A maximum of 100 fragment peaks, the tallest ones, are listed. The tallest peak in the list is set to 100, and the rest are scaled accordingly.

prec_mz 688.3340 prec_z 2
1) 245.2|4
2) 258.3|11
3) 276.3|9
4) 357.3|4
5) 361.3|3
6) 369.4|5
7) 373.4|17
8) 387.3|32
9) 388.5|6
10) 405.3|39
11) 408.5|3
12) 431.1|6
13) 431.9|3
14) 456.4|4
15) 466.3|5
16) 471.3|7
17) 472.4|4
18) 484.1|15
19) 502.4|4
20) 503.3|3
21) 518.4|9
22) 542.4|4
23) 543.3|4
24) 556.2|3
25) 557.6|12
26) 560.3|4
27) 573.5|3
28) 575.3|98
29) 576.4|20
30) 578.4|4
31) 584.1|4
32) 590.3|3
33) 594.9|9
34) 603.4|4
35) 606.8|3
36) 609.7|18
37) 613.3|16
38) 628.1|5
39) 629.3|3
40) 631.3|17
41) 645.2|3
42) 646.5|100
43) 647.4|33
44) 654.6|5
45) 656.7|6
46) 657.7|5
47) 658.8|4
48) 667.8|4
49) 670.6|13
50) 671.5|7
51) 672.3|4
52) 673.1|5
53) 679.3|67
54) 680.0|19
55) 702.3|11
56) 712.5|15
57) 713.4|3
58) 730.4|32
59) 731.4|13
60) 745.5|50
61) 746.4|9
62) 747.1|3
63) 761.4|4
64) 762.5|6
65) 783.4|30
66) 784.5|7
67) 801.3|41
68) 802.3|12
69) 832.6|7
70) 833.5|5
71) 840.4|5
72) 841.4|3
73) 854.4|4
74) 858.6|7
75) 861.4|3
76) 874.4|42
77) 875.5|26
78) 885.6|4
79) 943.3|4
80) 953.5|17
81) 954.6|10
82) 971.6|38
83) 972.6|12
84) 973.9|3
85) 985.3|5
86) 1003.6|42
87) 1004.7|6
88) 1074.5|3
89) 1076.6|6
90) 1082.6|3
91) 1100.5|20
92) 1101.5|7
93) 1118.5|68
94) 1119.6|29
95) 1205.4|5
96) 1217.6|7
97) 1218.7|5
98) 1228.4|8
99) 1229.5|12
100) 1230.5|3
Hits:
1. TGVDEEVAGLEEK, very strong, 99%
Chemical formula: C57H94N14O25
Calculated mass: 1374.6515 Da
Mass error: +1.4 ppm
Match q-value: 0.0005
From protein: Chromosome partition protein Smc (smc, A0A1M5TAB2)
Location: 347-359
Protein's organism: Butyrivibrio fibrisolvens
Peak assignments: 258.3 [b3]; 276.3 [y2]; 373.4 [b4 or y7 2+]; 405.3 [y3]; 484.1 [b5-H2O]; 518.4 [y4]; 575.3 [y5]; 576.4 [y5 M+1]; 609.7 [y11 2+]; 613.3 [b6-H2O]; 631.3 [b6]; 646.5 [y6]; 647.4 [y6 M+1]; 679.3 [parent-H2O 2+]; 702.3 [a7]; 730.4 [b7]; 731.4 [b7 M+1]; 745.5 [y7]; 746.4 [y7 M+1]; 783.4 [b8-H2O]; 784.5 [b8-H2O M+1]; 801.3 [b8]; 802.3 [b8 M+1]; 840.4 [b9-H2O]; 858.6 [b9]; 874.4 [y8]; 875.5 [y8 M+1]; 953.5 [b10-H2O]; 954.6 [b10-H2O M+1]; 971.6 [b10]; 972.6 [b10 M+1]; 1003.6 [y9]; 1004.7 [y9 M+1]; 1082.6 [b11-H2O]; 1100.5 [b11]; 1118.5 [y10]; 1119.6 [y10 M+1]; 1217.6 [y11]; 1218.7 [y11 M+1]; 1229.5 [b12]; 1230.5 [b12 M+1]

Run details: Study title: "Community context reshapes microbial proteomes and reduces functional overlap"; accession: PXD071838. The protein sample was treated with trypsin for digestion. Fragmentation by CID. Expect fragment mass errors of up to 0.5 m/z.